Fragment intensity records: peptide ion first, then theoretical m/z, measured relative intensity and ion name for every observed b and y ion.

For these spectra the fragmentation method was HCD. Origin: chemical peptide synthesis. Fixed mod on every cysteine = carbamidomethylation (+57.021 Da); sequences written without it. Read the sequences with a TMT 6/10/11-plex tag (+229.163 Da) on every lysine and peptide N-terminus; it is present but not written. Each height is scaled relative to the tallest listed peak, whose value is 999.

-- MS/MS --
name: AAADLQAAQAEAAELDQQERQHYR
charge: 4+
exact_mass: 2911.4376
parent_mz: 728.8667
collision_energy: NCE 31
  175.119|60 y1
  301.207|20 b1
  338.182|20 y2
  372.244|40 b2
  443.282|60 b3
  475.241|20 y3
  558.308|999 b4
  572.784|190 y8^2
  603.300|20 y4
  630.297|40 y9^2
  671.393|420 b5
  686.839|90 y10^2
  751.361|120 y11^2
  759.401|30 y5
  786.879|250 y12^2
  799.451|320 b6
  822.398|350 y13^2
  870.488|190 b7
  886.919|470 y14^2
  922.438|689 y15^2
  941.525|180 b8
  986.467|410 y16^2
  1021.986|300 y17^2
  1057.504|250 y18^2
  1069.584|20 b9
  1121.533|20 y19^2
  1144.561|20 y8

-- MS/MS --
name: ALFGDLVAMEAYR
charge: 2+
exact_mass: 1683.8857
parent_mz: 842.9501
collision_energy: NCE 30
  175.119|430 y1
  301.207|919 b1
  338.182|70 y2
  409.219|470 y3
  414.291|779 b2
  561.360|370 b3
  618.381|110 b4
  733.408|999 b5
  740.340|190 y6
  839.408|150 y7
  846.492|340 b6
  945.561|370 b7
  952.492|729 y8
  1016.598|270 b8
  1124.541|340 y10
  1147.638|150 b9
  1271.609|310 y11
  1276.681|180 b10
  1347.718|100 b11
  1384.693|220 y12

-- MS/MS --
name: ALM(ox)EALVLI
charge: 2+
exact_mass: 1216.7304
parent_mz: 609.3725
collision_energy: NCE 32
  132.102|40 y1
  245.186|410 y2
  344.254|20 y3
  414.291|30 b2
  561.327|40 b3
  690.369|350 b4
  761.406|799 b5
  874.491|999 b6
  973.559|559 b7
  1086.643|30 b8

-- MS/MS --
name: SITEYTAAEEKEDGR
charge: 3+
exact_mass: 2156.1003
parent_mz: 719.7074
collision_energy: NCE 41
  175.119|130 y1
  232.140|999 y2
  317.202|280 b1
  347.167|110 y3
  417.238|40 y5^2
  430.286|150 b2
  476.210|30 y4
  481.759|50 y6^2
  531.334|130 b3
  546.280|10 y7^2
  581.799|30 y8^2
  617.317|30 y9^2
  660.377|350 b4
  667.841|20 y10^2
  749.373|40 y11^2
  813.894|10 y12^2
  823.440|120 b5
  833.468|20 y5
  841.456|10 b11^2
  864.418|40 y13^2
  905.977|10 b12^2
  920.960|10 y14^2
  924.488|60 b6
  962.510|20 y6
  963.491|70 b13^2
  992.002|40 b14^2
  995.525|40 b7
  1066.562|20 b8
  1091.553|20 y7
  1162.590|30 y8
  1195.604|20 b9
  1233.627|30 y9
  1324.647|10 b10
  1334.675|10 y10
  1497.738|10 y11

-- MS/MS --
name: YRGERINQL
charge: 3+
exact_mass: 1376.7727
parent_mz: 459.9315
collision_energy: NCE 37
  132.102|437 y1
  260.160|62 y2
  275.171|375 b2^2
  368.203|375 b4^2
  393.234|250 b1
  446.254|250 b5^2
  502.796|437 b6^2
  559.817|999 b7^2
  623.846|62 b8^2
  643.389|125 y5
  735.399|62 b4
  829.453|187 y7